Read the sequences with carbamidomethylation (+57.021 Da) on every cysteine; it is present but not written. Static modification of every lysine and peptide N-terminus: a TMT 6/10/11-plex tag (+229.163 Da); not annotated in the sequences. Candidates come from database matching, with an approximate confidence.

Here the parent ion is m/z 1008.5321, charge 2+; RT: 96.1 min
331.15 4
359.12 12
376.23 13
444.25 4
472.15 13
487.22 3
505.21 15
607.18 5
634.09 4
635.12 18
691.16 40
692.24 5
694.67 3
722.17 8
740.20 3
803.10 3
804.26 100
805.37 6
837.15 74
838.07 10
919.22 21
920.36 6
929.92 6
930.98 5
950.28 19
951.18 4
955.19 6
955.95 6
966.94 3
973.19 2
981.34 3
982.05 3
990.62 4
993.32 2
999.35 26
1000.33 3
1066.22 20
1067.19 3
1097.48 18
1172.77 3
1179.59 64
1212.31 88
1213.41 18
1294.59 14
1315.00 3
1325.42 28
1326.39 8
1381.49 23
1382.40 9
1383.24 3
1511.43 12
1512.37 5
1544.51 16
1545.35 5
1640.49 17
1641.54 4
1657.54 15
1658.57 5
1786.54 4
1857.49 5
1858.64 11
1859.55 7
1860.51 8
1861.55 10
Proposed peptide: ELYSDLFDIGEEK
How sure: 0.99
PTMs: only the fixed ones | Calculated monoisotopic mass: 2015.0505 Da | Error: -0.4 ppm | Share of listed intensity explained: 87% | Bonds covered: 12 of 12 | Neutral mass: 2015.050 Da | Order not shown by the fragments: none
Fragment ions:
331.15 4 a1
359.12 12 b1
376.23 13 y1
444.25 4 a2
472.15 13 b2
487.22 3 y2-H2O
505.21 15 y2
607.18 5 a3
634.09 4 y3
635.12 18 b3
691.16 40 y4
692.24 5 y4 13C
694.67 3 unassigned
722.17 8 b4
740.20 3 unassigned
803.10 3 unassigned
804.26 100 y5
805.37 6 y5 13C
837.15 74 b5
838.07 10 b5 13C
919.22 21 y6
920.36 6 y6 13C
929.92 6 unassigned
930.98 5 unassigned
950.28 19 b6
951.18 4 b6 13C
955.19 6 unassigned
955.95 6 unassigned
966.94 3 unassigned
973.19 2 unassigned
981.34 3 unassigned
982.05 3 unassigned
990.62 4 unassigned
993.32 2 unassigned
999.35 26 precursor-H2O++
1000.33 3 unassigned
1066.22 20 y7
1067.19 3 y7 13C
1097.48 18 b7
1172.77 3 unassigned
1179.59 64 y8
1212.31 88 b8
1213.41 18 b8 13C
1294.59 14 y9
1315.00 3 unassigned
1325.42 28 b9
1326.39 8 b9 13C
1381.49 23 y10
1382.40 9 unassigned
1383.24 3 unassigned
1511.43 12 b11
1512.37 5 b11 13C
1544.51 16 y11
1545.35 5 y11 13C
1640.49 17 b12
1641.54 4 b12 13C
1657.54 15 y12
1658.57 5 y12 13C
1786.54 4 unassigned
1857.49 5 unassigned
1858.64 11 unassigned
1859.55 7 unassigned
1860.51 8 unassigned
1861.55 10 unassigned

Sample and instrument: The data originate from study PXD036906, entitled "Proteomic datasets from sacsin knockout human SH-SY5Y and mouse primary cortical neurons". Sample source (organism): Mus musculus. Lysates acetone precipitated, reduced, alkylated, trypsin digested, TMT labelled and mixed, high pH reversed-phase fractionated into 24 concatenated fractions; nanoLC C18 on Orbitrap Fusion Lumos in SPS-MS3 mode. Cleavage enzyme: trypsin. Method used for fragmentation: CID. The fragment scans are low resolution (about ±0.5 m/z).